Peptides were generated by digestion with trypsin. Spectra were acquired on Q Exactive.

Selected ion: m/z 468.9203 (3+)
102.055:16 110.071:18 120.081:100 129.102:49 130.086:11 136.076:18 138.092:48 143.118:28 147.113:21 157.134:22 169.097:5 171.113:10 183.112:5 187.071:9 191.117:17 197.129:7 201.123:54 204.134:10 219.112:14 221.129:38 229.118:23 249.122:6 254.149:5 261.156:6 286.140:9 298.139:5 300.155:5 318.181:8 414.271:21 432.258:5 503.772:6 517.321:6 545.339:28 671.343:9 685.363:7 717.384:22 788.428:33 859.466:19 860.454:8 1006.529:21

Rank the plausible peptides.
VEGIFAAGDIREK
Certainty: secure, 99%

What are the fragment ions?
102.055 = imm(E), 120.081 = imm(F), 129.102 = y1-H2O, 130.086 = y1-NH3, 143.118 = int. GI-CO, 147.113 = y1, 171.113 = int. GI, 187.071 = int. EG, 191.117 = int. FA-CO, 201.123 = a2, 219.112 = int. FA, 229.118 = b2, 286.140 = b3, 300.155 = int. EGI, 318.181 = int. GIF, 432.258 = y3, 503.772 = y9++, 545.339 = y4, 717.384 = y6, 788.428 = y7, 859.466 = y8, 1006.529 = y9

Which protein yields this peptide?
Thioredoxin reductase (trxB, P80880), residues 270 to 282.

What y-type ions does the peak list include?
y1, y3, y4, y6, y7, y8 and y9.